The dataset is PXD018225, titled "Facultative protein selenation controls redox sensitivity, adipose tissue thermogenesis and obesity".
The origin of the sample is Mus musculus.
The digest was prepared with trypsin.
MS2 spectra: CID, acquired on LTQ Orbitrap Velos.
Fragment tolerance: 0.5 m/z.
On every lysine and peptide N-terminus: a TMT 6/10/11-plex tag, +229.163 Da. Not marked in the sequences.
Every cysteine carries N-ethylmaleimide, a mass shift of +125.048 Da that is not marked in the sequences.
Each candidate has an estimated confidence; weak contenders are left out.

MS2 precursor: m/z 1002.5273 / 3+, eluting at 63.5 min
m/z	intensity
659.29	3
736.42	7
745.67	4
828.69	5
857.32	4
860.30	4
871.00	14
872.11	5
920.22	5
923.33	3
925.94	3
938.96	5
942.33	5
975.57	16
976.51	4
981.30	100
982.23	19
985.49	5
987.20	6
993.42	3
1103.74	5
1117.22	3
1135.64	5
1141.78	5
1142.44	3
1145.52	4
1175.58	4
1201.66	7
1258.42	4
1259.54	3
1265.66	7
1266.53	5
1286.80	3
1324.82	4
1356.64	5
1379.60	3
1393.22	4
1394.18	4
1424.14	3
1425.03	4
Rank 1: QATEGPCNMPKPGM(+15.99)LDFVNK
Probability correct: 90%
Other contenders: none close
Calculated monoisotopic mass: 3004.5429 Da
Precursor mass error: +5.7 ppm
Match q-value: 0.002
Protein: Enoyl-CoA delta isomerase 2 (Eci2, Q9WUR2)
Protein positions: 69-88
Protein's organism: Mus musculus
Measured neutral mass: 3004.560 Da
Residues whose order the peaks leave open: A2-E4, P6-N8, M9-K11, P12-D16, F17-K20
Fragment annotation: 871.00 (b11^2), 1265.66 (y9), 736.42 (y4), 1135.64 (b16^2), 1266.53 (y9+i), 1324.82 (y19^2), 1145.52 (y15^2), 659.29 (b4), 925.94 (y12^2)